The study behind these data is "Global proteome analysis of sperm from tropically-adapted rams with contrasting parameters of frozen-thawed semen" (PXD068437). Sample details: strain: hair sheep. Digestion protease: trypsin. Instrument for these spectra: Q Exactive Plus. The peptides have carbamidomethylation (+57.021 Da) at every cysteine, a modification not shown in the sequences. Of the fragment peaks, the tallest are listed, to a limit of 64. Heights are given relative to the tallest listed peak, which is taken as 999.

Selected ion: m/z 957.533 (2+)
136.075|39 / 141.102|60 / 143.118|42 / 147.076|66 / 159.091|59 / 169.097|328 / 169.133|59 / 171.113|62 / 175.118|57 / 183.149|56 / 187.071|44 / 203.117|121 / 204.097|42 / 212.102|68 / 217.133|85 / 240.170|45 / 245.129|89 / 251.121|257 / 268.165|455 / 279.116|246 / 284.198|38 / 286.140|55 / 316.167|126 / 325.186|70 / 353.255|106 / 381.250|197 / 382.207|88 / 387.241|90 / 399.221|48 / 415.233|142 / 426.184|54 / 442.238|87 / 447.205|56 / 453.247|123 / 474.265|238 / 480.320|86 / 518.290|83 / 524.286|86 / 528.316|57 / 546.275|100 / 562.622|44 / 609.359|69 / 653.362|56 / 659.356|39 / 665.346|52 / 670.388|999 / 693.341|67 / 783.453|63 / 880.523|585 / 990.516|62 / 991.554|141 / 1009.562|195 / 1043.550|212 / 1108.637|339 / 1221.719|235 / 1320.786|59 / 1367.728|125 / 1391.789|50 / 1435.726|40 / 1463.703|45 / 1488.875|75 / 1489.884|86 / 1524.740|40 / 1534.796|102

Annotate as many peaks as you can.
y5 at 474.265 | y7 at 670.388 | y9 at 880.523 | y10 at 1009.562 | y11 at 1108.637 | y12 at 1221.719 | y13 at 1320.786 | y15 at 1488.875 | b2 at 279.116 | b3 at 426.184 | b6 at 693.341 | y7-NH3 at 653.362 | y10-H2O at 991.554 | a2 at 251.121 | a6 at 665.346 | internal PA-CO at 141.102 | internal AV-CO at 143.118 | internal PA at 169.097 | internal AV at 171.113 | internal FP-CO at 217.133 | internal FP at 245.129 | internal PAV at 268.165 | internal AVI at 284.198 | internal FPA at 316.167 | internal PAVI at 381.250 | internal PVGQ at 382.207 | internal FPAV at 415.233 | internal MFPA at 447.205 | internal PVGQA at 453.247 | internal PAVIV at 480.320 | internal PVGQAA at 524.286 | internal PAVIVE at 609.359 | y15 M+1 at 1489.884

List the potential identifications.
{"FMFPAVIVEPIPVGQAAK": 0.99}

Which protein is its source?
NME/NM23 family member 5 (NME5, A0AC11BLU3), residues 141 to 158.

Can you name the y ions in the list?
y5, y7, y9, y10, y11, y12, y13 and y15.

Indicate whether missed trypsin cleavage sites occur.
No.